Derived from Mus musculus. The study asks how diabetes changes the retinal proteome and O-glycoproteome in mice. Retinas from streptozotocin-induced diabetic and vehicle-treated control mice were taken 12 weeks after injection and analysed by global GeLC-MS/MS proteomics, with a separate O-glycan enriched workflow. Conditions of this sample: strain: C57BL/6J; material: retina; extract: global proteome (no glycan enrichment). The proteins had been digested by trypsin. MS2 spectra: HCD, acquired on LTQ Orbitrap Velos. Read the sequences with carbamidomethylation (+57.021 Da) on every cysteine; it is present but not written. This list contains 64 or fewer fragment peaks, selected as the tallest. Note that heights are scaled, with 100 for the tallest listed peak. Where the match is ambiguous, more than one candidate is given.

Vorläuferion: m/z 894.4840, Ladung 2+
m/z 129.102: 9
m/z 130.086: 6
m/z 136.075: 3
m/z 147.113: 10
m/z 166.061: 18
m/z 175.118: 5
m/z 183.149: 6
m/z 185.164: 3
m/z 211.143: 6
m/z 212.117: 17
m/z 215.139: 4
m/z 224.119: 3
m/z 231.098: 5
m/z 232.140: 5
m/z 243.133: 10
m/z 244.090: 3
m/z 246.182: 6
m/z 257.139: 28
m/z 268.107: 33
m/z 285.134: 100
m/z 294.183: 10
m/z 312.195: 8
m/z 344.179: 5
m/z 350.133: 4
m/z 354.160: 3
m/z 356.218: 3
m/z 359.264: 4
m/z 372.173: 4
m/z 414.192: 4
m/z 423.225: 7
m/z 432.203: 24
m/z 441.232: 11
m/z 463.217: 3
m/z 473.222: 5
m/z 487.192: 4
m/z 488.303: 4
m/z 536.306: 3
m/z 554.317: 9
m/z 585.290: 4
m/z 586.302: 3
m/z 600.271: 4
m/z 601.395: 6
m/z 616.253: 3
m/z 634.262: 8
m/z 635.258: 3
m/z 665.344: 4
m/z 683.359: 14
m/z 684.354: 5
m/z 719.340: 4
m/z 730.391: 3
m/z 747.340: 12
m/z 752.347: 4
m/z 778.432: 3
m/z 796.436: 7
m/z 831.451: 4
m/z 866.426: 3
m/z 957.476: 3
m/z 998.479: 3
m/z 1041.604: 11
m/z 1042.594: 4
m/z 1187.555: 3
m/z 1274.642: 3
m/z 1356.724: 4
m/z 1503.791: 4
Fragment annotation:
147.11  y1 +K
246.18  y2 +V
359.26  y3 +L
488.30  y4 +E
601.40  y5 +L
1041.60  y9
285.13  b2 +FH
432.20  b3 +F
634.26  b5 +SD
747.34  b6 +L
957.48  b8 +PL
1187.56  b10 +TE
129.10  y1-H2O
130.09  y1-NH3
414.19  b3-H2O
616.25  b5-H2O
585.29  b10-H2O^2+
257.14  a2
183.15  internal LP-CO
211.14  internal LP
215.14  internal LT
231.10  internal TE
243.13  internal EL
344.18  internal LTE
350.13  internal FSD
356.22  internal LEL
372.17  internal ELE
441.23  internal PLTE
463.22  internal FSDL
473.22  internal TELE
487.19  internal HFSD
554.32  internal PLTEL
683.36  internal PLTELE
Putative IDs:
1) FHFSDLPLTELELVK, 99%
Formula: C85H130N18O24; Calculated monoisotopic mass: 1786.9505 Da; Precursor mass error: +1.6 ppm; Explained intensity: 65%; Source protein: Rod cGMP-specific 3',5'-cyclic phosphodiesterase subunit alpha (Pde6a, P27664); Residues: 506-520; Neutral mass: 1786.953 Da; Residues the ladder does not order: F1-H2, S4-D5, P7-L8, T9-E10